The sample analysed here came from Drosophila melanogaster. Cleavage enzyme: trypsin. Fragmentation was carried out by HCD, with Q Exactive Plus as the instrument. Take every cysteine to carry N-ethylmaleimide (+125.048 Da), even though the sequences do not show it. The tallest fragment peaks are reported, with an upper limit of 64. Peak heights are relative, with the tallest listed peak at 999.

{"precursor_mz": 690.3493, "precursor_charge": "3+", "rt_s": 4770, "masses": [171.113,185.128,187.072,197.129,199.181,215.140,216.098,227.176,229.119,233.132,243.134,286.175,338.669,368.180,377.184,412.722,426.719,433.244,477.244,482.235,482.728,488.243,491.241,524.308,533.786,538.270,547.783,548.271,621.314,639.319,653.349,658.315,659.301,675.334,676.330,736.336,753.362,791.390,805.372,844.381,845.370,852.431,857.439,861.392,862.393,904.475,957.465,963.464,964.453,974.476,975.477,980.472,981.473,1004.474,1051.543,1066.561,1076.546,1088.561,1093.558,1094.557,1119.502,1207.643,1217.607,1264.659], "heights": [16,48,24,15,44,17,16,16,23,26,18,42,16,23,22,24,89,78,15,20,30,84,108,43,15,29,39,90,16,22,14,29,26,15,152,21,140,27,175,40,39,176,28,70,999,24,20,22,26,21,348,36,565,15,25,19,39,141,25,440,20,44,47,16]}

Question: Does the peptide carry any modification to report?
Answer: Yes. To report: a heavy SILAC label on K1 and a heavy SILAC label on R18.

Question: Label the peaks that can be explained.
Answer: {"y7": 862.393, "b9": 981.473, "b10": 1094.557, "y8": 975.477, "b8": 852.431, "y6": 805.372, "y5": 676.330, "y9": 1088.561, "b7": 753.362, "b9²⁺": 491.241, "y4": 548.271, "b8²⁺": 426.719, "y8²⁺": 488.243, "y3": 433.244, "y1": 185.128, "y10": 1217.607, "b11": 1207.643, "internal II-CO": 199.181, "y2": 286.175, "y7-H2O": 844.381, "b10²⁺": 547.783, "y7-NH3": 845.370, "b10-H2O": 1076.546, "b9-NH3²⁺": 482.728, "b5": 538.270, "y5-H2O": 658.315, "b9-NH3": 964.453, "y5-NH3": 659.301, "internal GE": 187.072, "internal VE": 229.119, "b7-H2O²⁺": 368.180, "b7²⁺": 377.184, "b6": 639.319, "b9-H2O": 963.464, "b7-NH3": 736.336, "y8-H2O": 957.465, "b9-H2O²⁺": 482.235, "a10": 1066.561, "internal EI": 243.134, "internal EI-CO": 215.140, "b6-H2O": 621.314, "b12": 1264.659, "y5²⁺": 338.669, "internal IG": 171.113, "internal SQ": 216.098, "internal II": 227.176}

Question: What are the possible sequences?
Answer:
1. K[+8.0142]GESQTNVEIIGEQDFTR[+10.0083] (firm)

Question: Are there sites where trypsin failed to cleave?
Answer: Missed sites: 0.

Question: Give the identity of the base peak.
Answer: The peak at m/z 862.393 belongs to y7, i.e. the last 7 residues (GEQDFTR), charge 1+.